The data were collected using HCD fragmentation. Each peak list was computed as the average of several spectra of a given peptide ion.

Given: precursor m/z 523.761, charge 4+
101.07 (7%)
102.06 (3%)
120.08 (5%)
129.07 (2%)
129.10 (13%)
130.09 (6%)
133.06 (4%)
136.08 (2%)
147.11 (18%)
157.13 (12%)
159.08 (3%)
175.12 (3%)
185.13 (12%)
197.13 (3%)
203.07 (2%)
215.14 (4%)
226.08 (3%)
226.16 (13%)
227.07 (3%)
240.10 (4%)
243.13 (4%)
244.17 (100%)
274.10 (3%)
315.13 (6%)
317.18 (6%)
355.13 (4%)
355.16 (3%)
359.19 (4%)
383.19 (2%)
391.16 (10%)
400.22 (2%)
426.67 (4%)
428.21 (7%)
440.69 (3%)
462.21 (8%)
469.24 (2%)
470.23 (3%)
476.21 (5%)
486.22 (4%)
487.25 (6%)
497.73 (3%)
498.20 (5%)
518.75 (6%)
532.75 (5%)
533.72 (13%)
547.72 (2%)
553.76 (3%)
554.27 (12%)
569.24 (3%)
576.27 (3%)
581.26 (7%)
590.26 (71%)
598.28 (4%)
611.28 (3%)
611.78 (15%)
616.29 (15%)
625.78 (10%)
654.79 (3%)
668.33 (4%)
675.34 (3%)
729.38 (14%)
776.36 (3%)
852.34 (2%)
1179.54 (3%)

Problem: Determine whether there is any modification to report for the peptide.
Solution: Yes, as follows: a potassium ion in place of a proton on D7.

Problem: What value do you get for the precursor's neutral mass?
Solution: M = (m/z − 1.00728) × 4 = 2091.015 Da.

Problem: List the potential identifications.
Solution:
  IADQISDAVLDAILEQDPK + a potassium ion in place of a proton (+37.956 Da) (site open): 0.99

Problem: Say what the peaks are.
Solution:
- y_2, 244.17
- y_1, 147.11
- y_5, 616.29
- y_6, 729.38
- y_2-H2O, 226.16
- y_1-H2O, 129.10
- a_2, 157.13
- b_2, 185.13
- b_4, 428.21
- Q immonium, 101.07
- internal-ADQ, 315.13
- y_4, 487.25
- y_1-NH3, 130.09
- internal-LE-CO, 215.14
- internal-LE, 243.13
- y_3, 359.19
- y_5-H2O, 598.28
- internal-LEQD, 486.22
- E immonium, 102.06
- y_4-NH3, 470.23
- y_14 2+, 776.36
- b_11, 1179.54
- b_8, 852.34
- a_4, 400.22
- y_4-H2O, 469.24